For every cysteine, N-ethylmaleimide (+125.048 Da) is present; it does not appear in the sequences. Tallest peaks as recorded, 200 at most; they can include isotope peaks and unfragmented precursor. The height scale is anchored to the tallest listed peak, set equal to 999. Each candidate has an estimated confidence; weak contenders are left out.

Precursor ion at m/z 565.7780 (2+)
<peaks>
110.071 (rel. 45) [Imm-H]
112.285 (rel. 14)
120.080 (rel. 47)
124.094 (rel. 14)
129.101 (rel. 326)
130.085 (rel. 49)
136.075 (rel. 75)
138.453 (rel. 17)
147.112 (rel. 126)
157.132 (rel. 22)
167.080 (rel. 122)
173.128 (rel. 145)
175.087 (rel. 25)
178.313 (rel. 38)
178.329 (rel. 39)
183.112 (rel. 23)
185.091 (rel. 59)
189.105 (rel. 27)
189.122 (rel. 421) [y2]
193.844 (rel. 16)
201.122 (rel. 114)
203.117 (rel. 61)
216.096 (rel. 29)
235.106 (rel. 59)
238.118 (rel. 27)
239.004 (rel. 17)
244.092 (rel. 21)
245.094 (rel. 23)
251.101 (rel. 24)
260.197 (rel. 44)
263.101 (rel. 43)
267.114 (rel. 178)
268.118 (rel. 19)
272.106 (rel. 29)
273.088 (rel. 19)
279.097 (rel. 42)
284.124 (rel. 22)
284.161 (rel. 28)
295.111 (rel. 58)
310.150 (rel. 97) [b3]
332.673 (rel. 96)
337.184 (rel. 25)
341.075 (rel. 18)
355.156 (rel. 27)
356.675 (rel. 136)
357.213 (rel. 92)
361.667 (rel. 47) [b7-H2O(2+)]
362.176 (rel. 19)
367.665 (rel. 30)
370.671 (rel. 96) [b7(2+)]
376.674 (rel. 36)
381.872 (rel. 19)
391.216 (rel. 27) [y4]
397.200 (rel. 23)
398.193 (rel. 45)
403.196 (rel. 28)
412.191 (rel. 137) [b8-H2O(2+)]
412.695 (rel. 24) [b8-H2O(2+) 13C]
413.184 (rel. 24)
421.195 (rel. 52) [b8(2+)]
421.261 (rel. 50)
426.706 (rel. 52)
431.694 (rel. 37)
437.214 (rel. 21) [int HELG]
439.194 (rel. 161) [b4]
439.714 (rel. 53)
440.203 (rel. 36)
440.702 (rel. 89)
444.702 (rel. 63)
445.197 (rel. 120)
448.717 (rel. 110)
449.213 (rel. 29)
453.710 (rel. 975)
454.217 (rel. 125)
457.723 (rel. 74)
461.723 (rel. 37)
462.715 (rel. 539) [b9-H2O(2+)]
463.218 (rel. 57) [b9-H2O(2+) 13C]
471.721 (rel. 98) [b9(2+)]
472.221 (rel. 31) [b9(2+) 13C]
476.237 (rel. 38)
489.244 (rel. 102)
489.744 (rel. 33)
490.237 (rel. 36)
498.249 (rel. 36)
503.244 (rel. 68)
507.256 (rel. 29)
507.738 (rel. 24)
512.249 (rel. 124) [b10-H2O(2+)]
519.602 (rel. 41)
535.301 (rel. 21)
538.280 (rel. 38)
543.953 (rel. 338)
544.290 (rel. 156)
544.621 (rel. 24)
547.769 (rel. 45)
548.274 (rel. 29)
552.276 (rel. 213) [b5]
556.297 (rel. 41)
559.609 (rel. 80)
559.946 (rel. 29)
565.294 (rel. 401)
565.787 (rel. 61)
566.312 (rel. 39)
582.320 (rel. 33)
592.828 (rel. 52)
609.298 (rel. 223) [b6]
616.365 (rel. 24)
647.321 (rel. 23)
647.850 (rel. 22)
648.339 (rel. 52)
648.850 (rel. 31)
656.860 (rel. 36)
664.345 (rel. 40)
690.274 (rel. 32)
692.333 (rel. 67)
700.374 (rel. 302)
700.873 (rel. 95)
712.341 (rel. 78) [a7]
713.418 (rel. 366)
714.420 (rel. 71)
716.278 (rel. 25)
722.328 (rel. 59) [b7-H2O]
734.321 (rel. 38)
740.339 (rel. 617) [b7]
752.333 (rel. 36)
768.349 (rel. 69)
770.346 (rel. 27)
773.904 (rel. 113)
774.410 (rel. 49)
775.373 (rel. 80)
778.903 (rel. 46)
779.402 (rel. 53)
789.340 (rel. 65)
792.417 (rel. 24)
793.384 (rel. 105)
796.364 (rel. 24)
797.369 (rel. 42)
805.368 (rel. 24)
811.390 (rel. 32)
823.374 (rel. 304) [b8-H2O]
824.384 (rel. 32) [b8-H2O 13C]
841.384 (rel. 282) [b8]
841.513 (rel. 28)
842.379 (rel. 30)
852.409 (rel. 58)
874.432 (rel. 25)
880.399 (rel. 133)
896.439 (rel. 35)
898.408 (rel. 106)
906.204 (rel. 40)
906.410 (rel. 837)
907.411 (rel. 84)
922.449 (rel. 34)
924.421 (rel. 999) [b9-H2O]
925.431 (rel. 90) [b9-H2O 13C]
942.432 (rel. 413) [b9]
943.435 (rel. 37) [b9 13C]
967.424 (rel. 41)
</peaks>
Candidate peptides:
#1 TAHELGMTTVA (99%)
Modifications: none | Molecular formula: C47H79N13O17S | Monoisotopic mass: 1129.5438 Da | Error: -2.0 ppm | Matched intensity: 35% | Order not fixed by the main ion series: T1-H3, V10-A11

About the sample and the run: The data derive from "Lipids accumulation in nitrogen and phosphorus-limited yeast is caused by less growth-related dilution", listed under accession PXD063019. Organisms in this study: Yarrowia lipolytica and Rhodotorula toruloides. Conditions of this sample: strain: IFO0880; material: cells; method: label-free data-dependent acquisition, Orbitrap Fusion Lumos. Proteolysis: trypsin. How were the ions fragmented? By HCD.